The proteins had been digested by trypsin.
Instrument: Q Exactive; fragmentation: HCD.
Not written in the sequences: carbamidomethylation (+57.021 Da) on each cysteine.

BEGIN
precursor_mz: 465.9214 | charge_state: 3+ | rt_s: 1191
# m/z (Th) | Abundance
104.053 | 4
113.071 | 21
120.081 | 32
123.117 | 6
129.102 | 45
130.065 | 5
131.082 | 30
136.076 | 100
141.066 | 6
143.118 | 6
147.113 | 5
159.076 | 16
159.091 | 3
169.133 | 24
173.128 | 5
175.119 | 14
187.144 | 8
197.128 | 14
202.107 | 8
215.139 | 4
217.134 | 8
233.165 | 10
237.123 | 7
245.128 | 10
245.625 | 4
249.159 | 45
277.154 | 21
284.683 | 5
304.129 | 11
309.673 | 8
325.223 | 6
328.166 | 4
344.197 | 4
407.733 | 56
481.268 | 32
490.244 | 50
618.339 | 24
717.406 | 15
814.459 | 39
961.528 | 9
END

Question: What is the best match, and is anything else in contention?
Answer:
- GTYIFPVKPSMR: 99%

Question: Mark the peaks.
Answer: 104.053 (Imm-M); 120.081 (Imm-F); 131.082 (a2); 136.076 (Imm-Y); 141.066 (b2-H2O); 159.076 (b2); 169.133 (int PV-CO); 175.119 (y1); 197.128 (int PV); 217.134 (int FP-CO); 245.128 (int FP); 245.625 (y4^2); 249.159 (int YI-CO); 277.154 (int YI); 304.129 (b3-H2O); 309.673 (y5^2); 325.223 (int PVK); 344.197 (int FPV); 407.733 (y7^2); 481.268 (y8^2); 490.244 (y4); 618.339 (y5); 717.406 (y6); 814.459 (y7); 961.528 (y8)

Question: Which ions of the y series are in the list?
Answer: y1, y4, y5, y6, y7 and y8.

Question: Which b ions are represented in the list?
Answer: b2.

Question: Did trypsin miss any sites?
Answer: None were missed.

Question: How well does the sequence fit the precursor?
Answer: From the calculated m/z, 465.9200, an error of +3.1 ppm follows.